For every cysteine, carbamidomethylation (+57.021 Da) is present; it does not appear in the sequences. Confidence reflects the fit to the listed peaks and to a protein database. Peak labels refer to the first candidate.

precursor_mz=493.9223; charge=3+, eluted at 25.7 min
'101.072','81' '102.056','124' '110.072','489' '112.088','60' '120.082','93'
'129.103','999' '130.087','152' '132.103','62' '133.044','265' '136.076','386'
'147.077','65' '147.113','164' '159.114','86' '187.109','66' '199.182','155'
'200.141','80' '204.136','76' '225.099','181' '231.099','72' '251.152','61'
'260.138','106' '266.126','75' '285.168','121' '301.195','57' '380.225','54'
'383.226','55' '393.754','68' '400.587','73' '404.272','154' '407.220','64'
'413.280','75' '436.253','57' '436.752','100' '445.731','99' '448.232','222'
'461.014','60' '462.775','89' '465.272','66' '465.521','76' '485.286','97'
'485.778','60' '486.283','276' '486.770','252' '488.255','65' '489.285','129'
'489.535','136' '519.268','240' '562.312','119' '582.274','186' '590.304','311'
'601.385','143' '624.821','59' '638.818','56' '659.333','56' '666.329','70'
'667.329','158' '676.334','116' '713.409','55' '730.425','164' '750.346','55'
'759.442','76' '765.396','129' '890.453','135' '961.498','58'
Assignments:
101.072: imm. Q
102.056: imm. E
112.088: imm. R-NH3
129.103: y1-H2O
130.087: y1-NH3
133.044: imm. C(cam)
136.076: imm. Y
147.113: y1
159.114: y3++
187.109: y2-NH3
204.136: y2
260.138: b4++
285.168: b2
301.195: y5++
445.731: y7++
448.232: b3
488.255: precursor-NH3+++
519.268: b4
562.312: a5
582.274: b9++
590.304: b5
601.385: y5
638.818: b10++
667.329: b11++
730.425: y6
750.346: b6
890.453: y7
961.498: y8
Top candidate: RQYAACEQRLGK (99%)
Modified residues: only the fixed ones
Bond coverage: 9 of 11
Order not shown by the fragments: R1-Q2, Q8-R9

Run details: Species sampled: Homo sapiens. Conditions of this sample: material: cells; extract: HLA class I bound peptides (immunoprecipitation); method: Q Exactive. MS2 fragmentation method: HCD.